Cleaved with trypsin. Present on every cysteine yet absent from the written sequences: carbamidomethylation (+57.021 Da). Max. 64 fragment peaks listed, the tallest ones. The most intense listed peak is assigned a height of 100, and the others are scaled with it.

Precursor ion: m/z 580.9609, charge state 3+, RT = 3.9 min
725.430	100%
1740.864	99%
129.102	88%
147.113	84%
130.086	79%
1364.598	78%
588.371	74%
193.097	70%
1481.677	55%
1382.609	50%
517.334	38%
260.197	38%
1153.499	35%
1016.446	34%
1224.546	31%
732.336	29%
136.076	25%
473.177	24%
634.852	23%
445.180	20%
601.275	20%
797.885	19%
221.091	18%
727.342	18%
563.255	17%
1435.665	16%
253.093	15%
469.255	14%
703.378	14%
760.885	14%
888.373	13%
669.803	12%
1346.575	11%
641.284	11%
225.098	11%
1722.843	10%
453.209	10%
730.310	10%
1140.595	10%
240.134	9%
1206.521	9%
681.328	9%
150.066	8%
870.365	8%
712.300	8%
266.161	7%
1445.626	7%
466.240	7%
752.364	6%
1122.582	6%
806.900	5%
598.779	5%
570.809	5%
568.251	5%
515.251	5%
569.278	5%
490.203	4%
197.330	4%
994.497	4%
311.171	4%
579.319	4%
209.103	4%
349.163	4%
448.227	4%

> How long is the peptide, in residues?
16 residues long.

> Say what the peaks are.
147.113 → y1
260.197 → y2
517.334 → y5
588.371 → y6
725.430 → y7
1140.595 → y11
570.809 → y11^2+
634.852 → y12^2+
703.378 → y13^2+
469.255 → y13^3+
760.885 → y14^2+
221.091 → b2
473.177 → b4
601.275 → b5
730.310 → b6
888.373 → b8
1016.446 → b9
1153.499 → b10
1224.546 → b11
641.284 → b12^2+
1382.609 → b13
1481.677 → b14
797.885 → b15^2+
129.102 → y1-H2O
130.086 → y1-NH3
1122.582 → y11-H2O
712.300 → b6-H2O
870.365 → b8-H2O
568.251 → b10-H2O^2+
1206.521 → b11-H2O
1364.598 → b13-H2O
732.336 → b14-H2O^2+
193.097 → a2
445.180 → a4
1740.864 → precursor
209.103 → internal HA
225.098 → internal DH-CO
253.093 → internal DH
266.161 → internal HK
136.076 → Y immonium

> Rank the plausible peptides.
GYDHKESAQHAGTVLK
Reliability: 0.99
Close rivals: -